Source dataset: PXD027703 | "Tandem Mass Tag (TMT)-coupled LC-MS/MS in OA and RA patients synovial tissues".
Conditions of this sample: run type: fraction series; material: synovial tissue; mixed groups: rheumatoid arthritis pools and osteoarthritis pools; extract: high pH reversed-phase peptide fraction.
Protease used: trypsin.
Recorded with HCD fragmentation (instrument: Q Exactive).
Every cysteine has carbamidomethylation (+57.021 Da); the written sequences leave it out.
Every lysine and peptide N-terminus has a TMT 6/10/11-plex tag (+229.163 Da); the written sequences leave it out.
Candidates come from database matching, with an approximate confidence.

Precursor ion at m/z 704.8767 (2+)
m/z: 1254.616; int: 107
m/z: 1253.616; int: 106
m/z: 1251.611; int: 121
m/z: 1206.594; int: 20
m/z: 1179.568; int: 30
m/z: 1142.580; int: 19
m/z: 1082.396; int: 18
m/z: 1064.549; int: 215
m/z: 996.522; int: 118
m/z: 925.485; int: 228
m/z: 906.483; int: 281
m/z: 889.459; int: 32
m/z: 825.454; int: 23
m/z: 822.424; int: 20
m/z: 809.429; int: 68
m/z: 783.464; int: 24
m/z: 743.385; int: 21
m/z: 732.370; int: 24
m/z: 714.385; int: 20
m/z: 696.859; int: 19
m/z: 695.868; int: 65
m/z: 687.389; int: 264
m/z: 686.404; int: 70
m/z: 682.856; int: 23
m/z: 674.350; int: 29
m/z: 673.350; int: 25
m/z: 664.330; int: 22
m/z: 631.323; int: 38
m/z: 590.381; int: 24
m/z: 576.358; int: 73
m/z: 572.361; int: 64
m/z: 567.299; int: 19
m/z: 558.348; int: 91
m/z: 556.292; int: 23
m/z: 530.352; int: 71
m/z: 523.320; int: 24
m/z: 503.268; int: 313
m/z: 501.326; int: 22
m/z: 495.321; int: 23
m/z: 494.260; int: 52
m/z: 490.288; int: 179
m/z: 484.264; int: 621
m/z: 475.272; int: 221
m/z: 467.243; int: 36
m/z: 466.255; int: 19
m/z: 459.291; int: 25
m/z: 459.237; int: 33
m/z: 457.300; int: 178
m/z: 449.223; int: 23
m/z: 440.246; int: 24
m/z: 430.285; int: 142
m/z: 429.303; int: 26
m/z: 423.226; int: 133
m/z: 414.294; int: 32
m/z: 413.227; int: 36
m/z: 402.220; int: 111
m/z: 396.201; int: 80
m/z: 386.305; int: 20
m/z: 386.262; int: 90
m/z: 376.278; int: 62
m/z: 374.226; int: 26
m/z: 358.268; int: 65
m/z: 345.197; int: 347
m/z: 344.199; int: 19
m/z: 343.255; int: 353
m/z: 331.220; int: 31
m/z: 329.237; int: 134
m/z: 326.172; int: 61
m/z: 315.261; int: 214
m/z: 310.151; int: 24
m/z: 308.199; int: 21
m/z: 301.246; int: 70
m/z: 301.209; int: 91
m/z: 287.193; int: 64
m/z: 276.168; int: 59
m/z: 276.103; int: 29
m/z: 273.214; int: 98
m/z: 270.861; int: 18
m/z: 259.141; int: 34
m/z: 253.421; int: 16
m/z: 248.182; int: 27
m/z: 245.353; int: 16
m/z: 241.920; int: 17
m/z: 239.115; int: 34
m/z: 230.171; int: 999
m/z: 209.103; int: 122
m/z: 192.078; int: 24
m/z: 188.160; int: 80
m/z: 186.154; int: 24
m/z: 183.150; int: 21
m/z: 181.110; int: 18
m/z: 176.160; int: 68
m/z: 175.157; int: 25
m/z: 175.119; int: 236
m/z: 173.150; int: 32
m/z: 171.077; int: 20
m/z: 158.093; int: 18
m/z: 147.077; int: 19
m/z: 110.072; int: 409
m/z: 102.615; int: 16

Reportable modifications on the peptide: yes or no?
No, none.

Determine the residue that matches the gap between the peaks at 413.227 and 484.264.
The two peaks differ by 71.037; this matches alanine (A), residue mass 71.037.

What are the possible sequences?
DGTPPIDAHTR, probability 99%

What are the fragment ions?
Imm-H 110.072, y1-NH3 158.093, y1 175.119, internal AH-CO 181.110, internal AH 209.103, tag ion 230.171, internal HT 239.115, y2-NH3 259.141, y2 276.168, internal PPI 308.199, internal AHT 310.151, internal PID 326.172, b1 345.197, a2 374.226, y3-NH3 396.201, b2 402.220, y3 413.227, internal PPID 423.226, y4-H2O 466.255, a3 475.272, y4 484.264, internal PPIDA 494.260, b3 503.268, b9^2 567.299, internal PPIDAH 631.323, precursor-H2O^2 695.868, y7 809.429, y8-NH3 889.459, y8 906.483, b7 925.485, b8 996.522, y10 1064.549

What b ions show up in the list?
b1, b2, b3, b7, b8 and b9.

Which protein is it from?
Transforming growth factor-beta-induced protein ig-h3 (TGFBI, Q15582), residues 422 to 432.

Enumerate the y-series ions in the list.
y1, y2, y3, y4, y7, y8 and y10.